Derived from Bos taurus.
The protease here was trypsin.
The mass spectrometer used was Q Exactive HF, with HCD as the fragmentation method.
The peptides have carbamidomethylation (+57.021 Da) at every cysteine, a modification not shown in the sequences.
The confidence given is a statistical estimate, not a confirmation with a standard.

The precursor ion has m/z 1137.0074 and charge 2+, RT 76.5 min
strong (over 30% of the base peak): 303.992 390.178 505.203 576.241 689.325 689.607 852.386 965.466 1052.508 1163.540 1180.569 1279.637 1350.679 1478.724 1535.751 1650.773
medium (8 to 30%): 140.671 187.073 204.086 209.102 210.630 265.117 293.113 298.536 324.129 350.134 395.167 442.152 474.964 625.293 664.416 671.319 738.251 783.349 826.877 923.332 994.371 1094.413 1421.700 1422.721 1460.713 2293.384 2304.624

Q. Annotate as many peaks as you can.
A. 1180.569 -> y10, 576.241 -> y5, 852.386 -> y7, 1350.679 -> y12, 1052.508 -> y9, 1279.637 -> y11, 1650.773 -> y16, 1535.751 -> y15, 689.325 -> y6, 505.203 -> y4, 965.466 -> y8, 390.178 -> y3, 1163.540 -> y10-NH3, 1478.724 -> y14, 293.113 -> b2, 1421.700 -> y13, 350.134 -> b3, 923.332 -> b10, 994.371 -> b11, 738.251 -> b7, 1460.713 -> y14-H2O, 324.129 -> int(AN(deam)H), 209.102 -> int(HA), 265.117 -> a2, 395.167 -> int(AN(deam)HA)

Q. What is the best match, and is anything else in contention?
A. YEGSGEDGGAAVQSLYIAN(deam)HAY (confidence 99%)

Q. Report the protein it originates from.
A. Fructose-bisphosphate aldolase (ALDOC, A0A3S5ZPB0), residues 489 to 510.

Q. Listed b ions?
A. b2, b3, b7, b10 and b11.

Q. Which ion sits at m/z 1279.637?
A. The ion observed at m/z 1279.637 is y11. It represents the last 11 residues (VQSLYIANHAY), charge 1+.

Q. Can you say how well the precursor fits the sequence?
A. Calculated m/z: 1137.0033; error: +3.6 ppm.